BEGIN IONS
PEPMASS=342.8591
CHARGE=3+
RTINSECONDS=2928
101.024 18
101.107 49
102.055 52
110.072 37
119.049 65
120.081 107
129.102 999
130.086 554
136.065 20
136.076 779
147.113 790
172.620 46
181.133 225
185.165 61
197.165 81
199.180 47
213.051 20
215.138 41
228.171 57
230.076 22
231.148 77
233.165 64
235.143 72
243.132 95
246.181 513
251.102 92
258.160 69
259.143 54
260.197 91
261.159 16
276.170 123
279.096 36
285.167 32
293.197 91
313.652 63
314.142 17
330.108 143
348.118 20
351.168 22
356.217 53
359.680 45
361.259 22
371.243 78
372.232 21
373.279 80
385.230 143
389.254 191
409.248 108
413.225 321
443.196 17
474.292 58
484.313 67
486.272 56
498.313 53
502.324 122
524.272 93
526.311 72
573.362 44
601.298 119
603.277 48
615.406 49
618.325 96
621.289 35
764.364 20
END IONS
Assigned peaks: 101.107 = a1; 120.081 = imm. F; 129.102 = y1-H2O; 130.086 = y1-NH3; 136.076 = imm. Y; 147.113 = y1; 228.171 = y2-H2O; 230.076 = int(ND); 233.165 = int(FI-CO); 246.181 = y2; 251.102 = int(DY-CO); 258.160 = b2-H2O; 259.143 = b2-NH3; 261.159 = int(FI); 276.170 = b2; 279.096 = int(DY); 361.259 = a3; 371.243 = b3-H2O; 372.232 = b3-NH3; 389.254 = b3; 409.248 = y3; 486.272 = b4-NH3; 524.272 = y4; 601.298 = b5-NH3; 618.325 = b5; 621.289 = y5-NH3; 764.364 = b6-NH3
Possible sequences:
* KFINDYVK, 0.99
Calculated mass: 1025.5546 Da
Intensity explained: 66%
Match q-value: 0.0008
Neutral mass: 1025.555 Da
Stretches of unproven order: K1-F2

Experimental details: Organism(s): Macaca mulatta. CSF (50 µL) digested with LysC and trypsin by FASP, desalted on C18 STAGE tips. 1 µg peptides on EASY-nLC 1000, 50 cm C18 column, 270 min gradient, Q Exactive, top 10 fragmentation, label-free quantification. The sample: material: cerebrospinal fluid. The protein sample was treated with trypsin for digestion. Acquired on Q Exactive with HCD.